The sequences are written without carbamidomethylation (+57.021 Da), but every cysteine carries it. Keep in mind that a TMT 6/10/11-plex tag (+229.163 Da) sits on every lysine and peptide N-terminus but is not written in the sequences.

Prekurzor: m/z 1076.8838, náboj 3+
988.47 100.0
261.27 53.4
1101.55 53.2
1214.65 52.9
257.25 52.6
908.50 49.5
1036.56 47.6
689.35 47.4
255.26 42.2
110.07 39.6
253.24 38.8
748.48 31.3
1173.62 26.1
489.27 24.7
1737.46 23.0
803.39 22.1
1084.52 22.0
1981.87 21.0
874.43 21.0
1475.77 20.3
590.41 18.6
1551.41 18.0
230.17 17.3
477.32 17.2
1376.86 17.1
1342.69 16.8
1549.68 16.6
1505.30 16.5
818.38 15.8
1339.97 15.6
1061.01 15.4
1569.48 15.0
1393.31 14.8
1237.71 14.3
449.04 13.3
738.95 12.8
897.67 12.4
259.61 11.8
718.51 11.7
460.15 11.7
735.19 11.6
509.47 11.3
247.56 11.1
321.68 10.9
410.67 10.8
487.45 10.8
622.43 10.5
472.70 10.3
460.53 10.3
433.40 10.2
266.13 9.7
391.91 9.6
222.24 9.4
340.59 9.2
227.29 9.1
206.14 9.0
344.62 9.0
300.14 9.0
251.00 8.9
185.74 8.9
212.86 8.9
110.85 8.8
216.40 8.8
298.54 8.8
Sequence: MQAENANIIQQLEDVEHQCSAITK 0.99
Mods: only the fixed ones
Theoretical neutral mass: 3227.6320 Da
Intensity explained: 47%
Backbone bonds with an ion: 14 of 23
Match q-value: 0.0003
Order not fixed by the main ion series: M1-Q2, A3-E4, Q11-E16, S20-A21, T23-K24
Annotation: {"477.32": "y2", "590.41": "y3", "748.48": "y5", "908.50": "y6", "1036.56": "y7", "1173.62": "y8", "489.27": "b2", "689.35": "b4", "803.39": "b5", "874.43": "b6", "988.47": "b7", "1101.55": "b8", "1214.65": "b9", "1342.69": "b10", "1084.52": "b8-NH3", "266.13": "int HQ", "110.07": "H immonium", "230.17": "intact tag"}

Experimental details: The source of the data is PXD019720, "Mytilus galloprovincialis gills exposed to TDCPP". The sample was prepared from Mytilus galloprovincialis. Sample details: run type: fraction series; material: gills; mixed conditions: control, solvent control (acetone) and TDCPP 10 µg/L at 7 and 28 days; extract: high pH reversed-phase peptide fraction; fraction: fraction 4. For digestion, trypsin was used. The mass spectrometer was LTQ Orbitrap Elite.